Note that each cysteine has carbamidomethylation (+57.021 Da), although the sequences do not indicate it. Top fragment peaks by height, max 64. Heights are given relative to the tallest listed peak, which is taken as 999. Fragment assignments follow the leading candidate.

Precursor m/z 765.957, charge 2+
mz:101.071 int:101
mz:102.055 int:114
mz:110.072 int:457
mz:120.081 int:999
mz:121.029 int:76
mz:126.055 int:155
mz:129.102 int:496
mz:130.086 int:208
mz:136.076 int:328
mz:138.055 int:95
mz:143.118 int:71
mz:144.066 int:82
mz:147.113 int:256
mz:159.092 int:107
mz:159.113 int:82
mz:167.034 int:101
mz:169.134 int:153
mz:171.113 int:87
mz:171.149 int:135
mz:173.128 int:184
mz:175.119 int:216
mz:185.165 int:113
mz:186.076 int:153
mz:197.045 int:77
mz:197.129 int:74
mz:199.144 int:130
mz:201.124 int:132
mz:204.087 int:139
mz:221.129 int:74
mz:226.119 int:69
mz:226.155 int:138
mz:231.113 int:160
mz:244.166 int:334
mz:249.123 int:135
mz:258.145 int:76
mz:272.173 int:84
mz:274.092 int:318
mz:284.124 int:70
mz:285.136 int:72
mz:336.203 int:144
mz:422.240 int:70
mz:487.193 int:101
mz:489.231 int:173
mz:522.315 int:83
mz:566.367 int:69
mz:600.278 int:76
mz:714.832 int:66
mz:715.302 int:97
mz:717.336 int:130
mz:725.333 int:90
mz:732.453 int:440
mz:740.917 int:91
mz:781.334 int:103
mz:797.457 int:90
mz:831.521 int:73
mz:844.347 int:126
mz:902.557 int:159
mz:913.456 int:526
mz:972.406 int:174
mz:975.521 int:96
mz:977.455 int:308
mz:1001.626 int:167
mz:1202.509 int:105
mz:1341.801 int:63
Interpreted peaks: y1 = 147.113; b2 = 199.144; b3 = 336.203; y1-18 = 129.102; y1-17 = 130.086; y2-17 = 258.145; a2 = 171.149; imm. Q = 101.071; imm. H = 110.072; imm. F = 120.081; imm. Y = 136.076
Potential peptides:
1. VVHFIYIAILSQK (prob. 90%)
PTMs: none
Elemental formula: C75H119N17O17
Monoisotopic mass: 1529.8970 Da
Intensity explained: 32%
From protein: Afamin (AFM, P43652)
Observed mass: 1529.899 Da
Order not shown by the fragments: F4-Q12

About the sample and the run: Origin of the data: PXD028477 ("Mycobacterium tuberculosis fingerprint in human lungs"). Species in the dataset: Homo sapiens and Mycobacterium tuberculosis H37Rv. Proteins were proteolysed with trypsin. Measurements were performed with Q Exactive HF-X as the instrument.